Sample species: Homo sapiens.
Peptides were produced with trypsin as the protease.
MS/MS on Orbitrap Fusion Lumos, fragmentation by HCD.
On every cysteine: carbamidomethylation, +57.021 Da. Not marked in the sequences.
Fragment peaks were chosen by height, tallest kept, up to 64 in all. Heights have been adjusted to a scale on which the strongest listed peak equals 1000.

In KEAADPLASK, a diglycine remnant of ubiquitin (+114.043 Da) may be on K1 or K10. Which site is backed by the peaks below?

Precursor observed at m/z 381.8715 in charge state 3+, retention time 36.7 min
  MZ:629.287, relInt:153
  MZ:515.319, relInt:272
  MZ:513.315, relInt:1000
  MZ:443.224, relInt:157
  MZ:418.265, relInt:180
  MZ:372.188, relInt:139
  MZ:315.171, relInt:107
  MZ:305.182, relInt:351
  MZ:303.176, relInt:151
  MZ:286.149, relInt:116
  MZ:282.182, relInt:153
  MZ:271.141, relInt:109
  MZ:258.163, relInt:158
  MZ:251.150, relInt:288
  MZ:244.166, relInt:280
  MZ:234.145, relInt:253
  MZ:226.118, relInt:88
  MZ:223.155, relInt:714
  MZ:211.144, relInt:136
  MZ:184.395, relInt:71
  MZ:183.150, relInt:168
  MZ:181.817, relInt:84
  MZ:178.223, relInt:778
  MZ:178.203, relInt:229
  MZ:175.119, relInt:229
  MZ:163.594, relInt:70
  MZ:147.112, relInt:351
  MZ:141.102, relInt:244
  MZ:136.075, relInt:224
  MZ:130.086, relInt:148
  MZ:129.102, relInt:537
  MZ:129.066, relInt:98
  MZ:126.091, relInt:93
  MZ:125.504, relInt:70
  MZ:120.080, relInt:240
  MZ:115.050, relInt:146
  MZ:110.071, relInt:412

It is on K1, making the peptide K[GG]EAADPLASK. The observation of y(1) at 147.112, y(3) at 305.182 and y(5) at 515.319 is consistent with K1 and inconsistent with K10.

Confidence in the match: near certain, 99%
Fragment annotation: y(1) at 147.11, y(2) at 234.15, y(3) at 305.18, y(4) at 418.27, y(5) at 515.32, y(5)(2+) at 258.16, b(2) at 372.19, b(3) at 443.22, b(5) at 629.29, y(1)-H2O at 129.10, y(1)-NH3 at 130.09, int. PLA at 282.18